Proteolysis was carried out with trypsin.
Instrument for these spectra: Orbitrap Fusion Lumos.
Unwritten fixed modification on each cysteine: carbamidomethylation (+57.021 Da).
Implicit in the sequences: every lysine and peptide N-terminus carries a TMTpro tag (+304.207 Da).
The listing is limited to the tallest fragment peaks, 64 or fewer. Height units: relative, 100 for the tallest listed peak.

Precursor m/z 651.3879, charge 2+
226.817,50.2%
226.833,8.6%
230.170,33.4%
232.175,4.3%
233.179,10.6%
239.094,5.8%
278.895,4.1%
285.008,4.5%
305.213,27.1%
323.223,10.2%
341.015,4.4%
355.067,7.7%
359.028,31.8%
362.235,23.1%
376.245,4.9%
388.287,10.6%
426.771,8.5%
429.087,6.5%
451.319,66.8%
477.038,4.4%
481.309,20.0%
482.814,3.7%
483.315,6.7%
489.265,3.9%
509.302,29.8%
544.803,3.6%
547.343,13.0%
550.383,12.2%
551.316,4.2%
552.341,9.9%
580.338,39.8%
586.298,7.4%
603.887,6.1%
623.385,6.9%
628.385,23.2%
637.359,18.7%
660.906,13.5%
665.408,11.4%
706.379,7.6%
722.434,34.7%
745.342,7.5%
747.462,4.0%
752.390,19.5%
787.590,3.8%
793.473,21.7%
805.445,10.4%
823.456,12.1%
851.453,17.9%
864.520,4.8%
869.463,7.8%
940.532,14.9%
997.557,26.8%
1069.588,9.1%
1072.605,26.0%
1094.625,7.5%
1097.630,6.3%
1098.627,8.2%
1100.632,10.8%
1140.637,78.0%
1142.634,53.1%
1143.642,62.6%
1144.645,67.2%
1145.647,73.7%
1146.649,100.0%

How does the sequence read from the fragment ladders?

The precursor ion (m/z 651.3879, charge 2+) has a neutral mass of 1300.761 Da.

y ladder, read from the C-terminal end, beginning with water plus a proton (19.018):
y1 451.319: +432.301 = K(+304.21)
y2 550.383: +99.064 = V
y3 665.408: +115.025 = tentatively D
y4 722.434: +57.026 = G
y5 793.473: +71.039 = A
y6 940.532: +147.059 = F
How far from the last y ion to MH+? 361.24 = G with the terminal +304.21

For the b series, read from the N-terminus and start from a proton (1.007):
b1 362.235: +361.228 = G with the terminal +304.21
b2 509.302: +147.067 = F
b3 580.338: +71.036 = A
b4 637.359: +57.021 = G
b5 752.390: +115.031 = tentatively D
b6 851.453: +99.063 = V
Remainder from the last b ion to MH+ minus water: 432.30 = K(+304.21)

That gives GFAG[gap 115.031]VK; these steps do not settle the rest.

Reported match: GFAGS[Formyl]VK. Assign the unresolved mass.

S[Formyl] accounts for the 115.031 gap (calc. 115.027).
Total: 1300.764 Da calculated, 1300.761 Da from the precursor.

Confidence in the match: 0.90
Labelled peaks: tag ion = 305.213; b1 = 362.235; y1 = 451.319; a2 = 481.309; b2 = 509.302; y2 = 550.383; a3 = 552.341; b3 = 580.338; b4 = 637.359; y3 = 665.408; y4 = 722.434; b5 = 752.390; y5 = 793.473; a6 = 823.456; b6 = 851.453; y6 = 940.532